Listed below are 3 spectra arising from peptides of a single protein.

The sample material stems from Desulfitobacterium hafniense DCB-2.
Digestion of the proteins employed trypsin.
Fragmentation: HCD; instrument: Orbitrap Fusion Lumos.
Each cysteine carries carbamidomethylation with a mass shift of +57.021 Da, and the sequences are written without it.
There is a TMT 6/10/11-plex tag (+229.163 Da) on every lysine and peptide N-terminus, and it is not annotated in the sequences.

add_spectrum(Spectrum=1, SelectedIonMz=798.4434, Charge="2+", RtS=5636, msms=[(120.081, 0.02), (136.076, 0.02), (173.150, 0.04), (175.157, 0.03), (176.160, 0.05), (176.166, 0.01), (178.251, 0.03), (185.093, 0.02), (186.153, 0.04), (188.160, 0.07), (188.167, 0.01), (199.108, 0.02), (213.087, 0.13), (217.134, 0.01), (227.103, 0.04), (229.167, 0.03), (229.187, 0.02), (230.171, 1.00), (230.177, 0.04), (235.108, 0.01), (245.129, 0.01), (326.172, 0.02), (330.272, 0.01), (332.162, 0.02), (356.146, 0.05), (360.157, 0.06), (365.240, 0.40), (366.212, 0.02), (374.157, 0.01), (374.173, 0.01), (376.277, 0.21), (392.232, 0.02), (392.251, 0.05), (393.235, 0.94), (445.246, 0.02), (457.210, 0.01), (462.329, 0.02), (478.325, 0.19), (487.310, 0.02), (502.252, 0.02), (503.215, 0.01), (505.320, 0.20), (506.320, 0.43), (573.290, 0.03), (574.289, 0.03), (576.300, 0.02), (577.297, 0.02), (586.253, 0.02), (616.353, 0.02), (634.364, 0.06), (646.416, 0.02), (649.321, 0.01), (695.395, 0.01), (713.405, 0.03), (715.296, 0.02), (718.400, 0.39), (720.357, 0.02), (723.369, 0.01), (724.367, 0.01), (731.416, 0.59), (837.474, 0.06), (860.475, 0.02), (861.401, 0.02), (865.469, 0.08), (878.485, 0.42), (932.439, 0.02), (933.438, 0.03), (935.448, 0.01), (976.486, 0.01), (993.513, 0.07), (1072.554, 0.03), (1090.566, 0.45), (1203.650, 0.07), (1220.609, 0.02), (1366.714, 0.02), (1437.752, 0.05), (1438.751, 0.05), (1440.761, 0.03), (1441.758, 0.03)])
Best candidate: YLPDFPEEK
Confidence in the match: 99%
Other contenders: -
Marked peaks:
120.081  immonium F
136.076  immonium Y
185.093  internal PD-CO
199.108  internal PE-CO
213.087  internal PD
217.134  internal FP-CO
227.103  internal PE
230.171  cleaved tag
245.129  internal FP
326.172  internal LPD
356.146  internal PEE
360.157  internal PDF
365.240  a1
366.212  y4++
374.173  internal FPE
376.277  y1
393.235  b1
457.210  internal PDFP
478.325  a2
487.310  y2-H2O
503.215  internal FPEE
505.320  y2
506.320  b2
586.253  internal PDFPE
616.353  y3-H2O
634.364  y3
713.405  y4-H2O
715.296  internal PDFPEE
718.400  b4
731.416  y4
837.474  a5
860.475  y5-H2O
865.469  b5
878.485  y5
976.486  y6-NH3
993.513  y6
1072.554  y7-H2O
1090.566  y7
1203.650  y8
1220.609  b8

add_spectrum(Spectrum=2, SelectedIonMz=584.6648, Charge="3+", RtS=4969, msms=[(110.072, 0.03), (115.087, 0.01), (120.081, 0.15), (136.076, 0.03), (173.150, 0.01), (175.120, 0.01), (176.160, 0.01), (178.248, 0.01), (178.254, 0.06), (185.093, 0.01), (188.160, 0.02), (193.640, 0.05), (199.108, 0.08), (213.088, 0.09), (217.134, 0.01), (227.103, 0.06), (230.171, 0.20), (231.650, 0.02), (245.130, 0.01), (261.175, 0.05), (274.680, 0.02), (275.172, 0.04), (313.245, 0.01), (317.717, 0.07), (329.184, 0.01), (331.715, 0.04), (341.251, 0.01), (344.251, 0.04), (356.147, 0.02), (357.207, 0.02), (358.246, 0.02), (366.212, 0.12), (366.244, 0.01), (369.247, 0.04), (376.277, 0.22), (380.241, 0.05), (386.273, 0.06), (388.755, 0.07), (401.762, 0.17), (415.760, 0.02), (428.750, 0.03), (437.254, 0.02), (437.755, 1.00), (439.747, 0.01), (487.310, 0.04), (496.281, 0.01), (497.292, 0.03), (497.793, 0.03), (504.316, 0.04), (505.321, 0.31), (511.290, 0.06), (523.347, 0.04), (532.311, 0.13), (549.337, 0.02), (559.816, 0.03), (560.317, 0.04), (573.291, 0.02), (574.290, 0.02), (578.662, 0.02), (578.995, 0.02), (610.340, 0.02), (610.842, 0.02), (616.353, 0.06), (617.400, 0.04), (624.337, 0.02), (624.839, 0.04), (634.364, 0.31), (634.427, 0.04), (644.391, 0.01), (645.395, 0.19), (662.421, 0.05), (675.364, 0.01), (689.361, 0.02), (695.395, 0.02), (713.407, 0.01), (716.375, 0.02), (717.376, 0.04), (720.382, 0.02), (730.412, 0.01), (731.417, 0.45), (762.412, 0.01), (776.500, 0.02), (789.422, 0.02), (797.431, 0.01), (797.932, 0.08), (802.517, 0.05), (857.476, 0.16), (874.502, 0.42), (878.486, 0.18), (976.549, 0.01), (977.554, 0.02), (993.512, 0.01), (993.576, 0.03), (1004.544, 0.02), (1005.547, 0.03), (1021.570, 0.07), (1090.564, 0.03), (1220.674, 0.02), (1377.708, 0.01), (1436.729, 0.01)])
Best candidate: RYLPDFPEEK
Confidence in the match: 99%
Other contenders: -
Marked peaks:
120.081  immonium F
136.076  immonium Y
185.093  internal PD-CO
193.640  b1++
199.108  internal PE-CO
213.088  internal PD
217.134  internal FP-CO
227.103  internal PE
230.171  cleaved tag
245.130  internal FP
275.172  b2++
331.715  b3++
356.147  internal PEE
357.207  y4-H2O++
366.212  y4++
376.277  y1
380.241  b4++
386.273  b1
428.750  b5-H2O++
437.755  b5++
439.747  y5++
487.310  y2-H2O
505.321  y2
511.290  b6++
532.311  b2-NH3
549.337  b2
559.816  b7++
560.317  b7++ 13C
578.662  prec-H2O+++
578.995  prec-NH3+++
616.353  y3-H2O
624.337  b8++
634.364  y3
634.427  a3
645.395  b3-NH3
662.421  b3
713.407  y4-H2O
731.417  y4
857.476  b5-NH3
874.502  b5
878.486  y5
993.512  y6
993.576  a6
1004.544  b6-NH3
1005.547  b6-NH3 13C
1021.570  b6
1090.564  y7

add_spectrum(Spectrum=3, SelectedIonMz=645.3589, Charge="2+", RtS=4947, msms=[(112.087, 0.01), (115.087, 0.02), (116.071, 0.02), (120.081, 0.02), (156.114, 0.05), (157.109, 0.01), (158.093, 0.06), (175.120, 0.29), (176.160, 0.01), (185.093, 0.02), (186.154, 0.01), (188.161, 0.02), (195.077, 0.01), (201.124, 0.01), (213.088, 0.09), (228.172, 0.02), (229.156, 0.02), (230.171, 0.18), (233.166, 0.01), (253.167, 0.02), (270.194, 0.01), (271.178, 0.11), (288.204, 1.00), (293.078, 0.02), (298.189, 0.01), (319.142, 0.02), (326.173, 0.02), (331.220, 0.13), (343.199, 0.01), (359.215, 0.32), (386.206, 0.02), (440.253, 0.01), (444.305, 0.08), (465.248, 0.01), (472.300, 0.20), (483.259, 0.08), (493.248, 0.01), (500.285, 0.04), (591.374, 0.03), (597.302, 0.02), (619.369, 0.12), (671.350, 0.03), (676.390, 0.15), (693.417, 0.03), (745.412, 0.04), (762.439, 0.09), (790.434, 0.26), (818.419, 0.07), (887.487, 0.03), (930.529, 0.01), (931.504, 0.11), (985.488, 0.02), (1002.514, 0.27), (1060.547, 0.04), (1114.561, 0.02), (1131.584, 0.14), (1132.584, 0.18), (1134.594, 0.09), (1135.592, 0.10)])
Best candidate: EIFGNPDLR
Confidence in the match: 99%
Other contenders: -
Marked peaks:
112.087  immonium R-NH3
120.081  immonium F
157.109  y1-H2O
158.093  y1-NH3
175.120  y1
185.093  internal PD-CO
213.088  internal PD
230.171  cleaved tag
270.194  y2-H2O
271.178  y2-NH3
288.204  y2
319.142  internal FGN
326.173  internal PDL
331.220  a1
359.215  b1
386.206  y3-NH3
444.305  a2
472.300  b2
483.259  y4-NH3
500.285  y4
591.374  a3
597.302  y5-NH3
619.369  b3
671.350  y6
676.390  b4
762.439  a5
790.434  b5
818.419  y7
887.487  b6
931.504  y8
985.488  b7-NH3
1002.514  b7

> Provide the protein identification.
Threonine synthase (Dhaf_3053, B8G015).

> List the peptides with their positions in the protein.
RYLPDFPEEK (58-67), YLPDFPEEK (59-67), EIFGNPDLR (201-209).

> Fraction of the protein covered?
The peptides cover 19 of the 494 residues, i.e. 4%.